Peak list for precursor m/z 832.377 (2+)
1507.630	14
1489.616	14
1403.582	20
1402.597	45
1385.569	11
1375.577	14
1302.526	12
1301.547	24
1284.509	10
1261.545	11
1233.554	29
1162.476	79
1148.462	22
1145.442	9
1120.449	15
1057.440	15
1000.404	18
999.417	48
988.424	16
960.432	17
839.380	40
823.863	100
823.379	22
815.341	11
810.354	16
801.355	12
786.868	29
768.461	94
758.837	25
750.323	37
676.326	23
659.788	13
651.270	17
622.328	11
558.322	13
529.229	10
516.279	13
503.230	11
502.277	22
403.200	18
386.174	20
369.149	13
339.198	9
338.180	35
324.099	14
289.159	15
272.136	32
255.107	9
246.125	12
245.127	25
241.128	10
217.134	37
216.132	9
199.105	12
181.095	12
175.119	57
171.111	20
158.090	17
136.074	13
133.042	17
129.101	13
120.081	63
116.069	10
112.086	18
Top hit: FPTRYC[Carbamidomethyl]YC[Carbamidomethyl]LNNR 0.99
Mods: carbamidomethylation on C6 and carbamidomethylation on C8
Molecular formula: C72H106N22O20S2
Calculated monoisotopic mass: 1662.7395 Da
Explained intensity: 70%
Neutral mass: 1662.739 Da
Residues the ladder does not order: none
Explained peaks: 112.086: immonium R-NH3; 120.081: immonium F; 133.042: immonium C(cam); 136.074: immonium Y; 158.090: y1-NH3; 171.111: internal PT-CO; 175.119: y1; 181.095: internal PT-H2O; 199.105: internal PT; 217.134: a2; 245.127: b2; 272.136: y2-NH3; 289.159: y2; 324.099: internal YC[Carbamidomethyl]; 386.174: y3-NH3; 403.200: y3; 502.277: b4; 516.279: y4; 651.270: y9-NH3^2+; 659.788: y9^2+; 676.326: y5; 750.323: y11-NH3^2+; 758.837: y11^2+; 823.379: parent-H2O^2+; 823.863: parent-NH3^2+; 839.380: y6; 960.432: a7; 988.424: b7; 999.417: y7; 1145.442: y8-NH3; 1148.462: b8; 1162.476: y8; 1233.554: a9; 1261.545: b9; 1301.547: y9-NH3; 1375.577: b10; 1402.597: y10-NH3; 1489.616: b11

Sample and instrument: Sample conditions: run type: standard. MS2 fragmentation method: HCD. These are synthetic peptides, not a digest.